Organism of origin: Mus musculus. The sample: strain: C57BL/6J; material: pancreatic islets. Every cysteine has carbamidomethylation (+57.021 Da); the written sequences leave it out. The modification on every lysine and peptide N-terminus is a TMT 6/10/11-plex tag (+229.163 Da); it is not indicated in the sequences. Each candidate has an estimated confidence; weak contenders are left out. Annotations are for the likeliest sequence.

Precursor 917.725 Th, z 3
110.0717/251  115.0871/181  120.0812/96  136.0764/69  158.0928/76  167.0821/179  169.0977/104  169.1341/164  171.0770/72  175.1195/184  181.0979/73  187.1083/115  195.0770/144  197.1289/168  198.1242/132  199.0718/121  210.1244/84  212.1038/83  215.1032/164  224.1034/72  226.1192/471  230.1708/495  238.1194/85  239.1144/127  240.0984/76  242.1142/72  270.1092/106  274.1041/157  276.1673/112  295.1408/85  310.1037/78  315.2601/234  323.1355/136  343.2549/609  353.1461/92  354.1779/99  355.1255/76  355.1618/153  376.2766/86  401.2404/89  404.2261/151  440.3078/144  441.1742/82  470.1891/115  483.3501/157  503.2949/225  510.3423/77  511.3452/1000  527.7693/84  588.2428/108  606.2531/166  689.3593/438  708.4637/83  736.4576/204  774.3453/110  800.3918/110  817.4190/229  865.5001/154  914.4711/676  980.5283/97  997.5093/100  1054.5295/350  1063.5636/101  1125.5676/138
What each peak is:
y1 +R	175.1195
y2 +T	276.1673
y3 +Q	404.2261
y4 +V	503.2949
y6 +GE	689.3593
y7 +Q	817.4190
y8 +P	914.4711
b1 +L	343.2549
b2 +P	440.3078
b3 +A	511.3452
b5 +PQ	736.4576
b6 +E	865.5001
b7 +D	980.5283
y1-NH3	158.0928
y7-NH3	800.3918
y9-H3PO4	997.5093
y10-H3PO4	1054.5295
y10-H3PO4²⁺	527.7693
y11-H3PO4	1125.5676
b8-H3PO4	1063.5636
a1	315.2601
a3	483.3501
a5	708.4637
int PA	169.0977
int PQ-CO	198.1242
int PQ	226.1192
int PQE	355.1618
int PQED	470.1891
whole tag	230.1708
Candidate: LPAPQEDT[Phospho]AS[Phospho]EAGT[Phospho]PQGEVQTR, 99%
Chemical formula: C102[13C]4H175N29[15N]O49P3 | Calculated monoisotopic mass: 2750.1442 Da | Bond coverage: 13 of 21 | Protein's organism: Mus musculus | Measured neutral mass: 2750.153 Da | Stretches of unproven order: P4-Q5, T8-T14, G17-E18